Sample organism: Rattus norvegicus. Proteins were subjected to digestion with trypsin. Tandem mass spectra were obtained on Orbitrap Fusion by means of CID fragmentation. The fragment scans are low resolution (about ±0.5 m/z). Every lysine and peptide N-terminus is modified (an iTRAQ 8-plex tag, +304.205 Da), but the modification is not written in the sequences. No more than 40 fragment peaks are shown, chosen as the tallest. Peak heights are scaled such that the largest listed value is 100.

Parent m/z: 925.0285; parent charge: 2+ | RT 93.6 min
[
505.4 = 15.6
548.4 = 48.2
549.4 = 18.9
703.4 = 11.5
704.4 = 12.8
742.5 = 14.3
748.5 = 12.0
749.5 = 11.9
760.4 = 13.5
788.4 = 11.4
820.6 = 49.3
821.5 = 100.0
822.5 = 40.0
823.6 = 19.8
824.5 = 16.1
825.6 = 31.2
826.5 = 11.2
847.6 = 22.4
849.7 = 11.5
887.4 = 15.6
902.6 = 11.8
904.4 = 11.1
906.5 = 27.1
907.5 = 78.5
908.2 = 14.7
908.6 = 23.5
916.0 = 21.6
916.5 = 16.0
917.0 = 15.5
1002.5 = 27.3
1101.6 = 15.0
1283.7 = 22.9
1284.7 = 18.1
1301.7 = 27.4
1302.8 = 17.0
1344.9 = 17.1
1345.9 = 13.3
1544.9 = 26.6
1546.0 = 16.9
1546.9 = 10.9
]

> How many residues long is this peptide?
12 residues long.

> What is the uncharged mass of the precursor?
1848.042 Da, from (m/z − 1.00728) × 2.

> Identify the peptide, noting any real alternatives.
AEGPEVDVSLPK (99%)

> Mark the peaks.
{"y2": 548.4, "b10": 1301.7, "b7": 1002.5, "b10-18": 1283.7, "y5": 847.6, "precursor-18^2+": 916.0, "y2 M+1": 549.4, "b10-18 M+1": 1284.7, "y10": 1344.9, "b10 M+1": 1302.8, "b2": 505.4, "b6": 887.4, "b8": 1101.6, "a5": 760.4, "y10 M+1": 1345.9, "y4": 748.5, "b5": 788.4}

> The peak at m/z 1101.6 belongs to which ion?
Assignment for m/z 1101.6: b8, i.e. the first 8 residues (AEGPEVDV), charge 1+.

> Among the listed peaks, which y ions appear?
y2, y4, y5 and y10.

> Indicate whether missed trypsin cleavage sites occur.
Count: 0.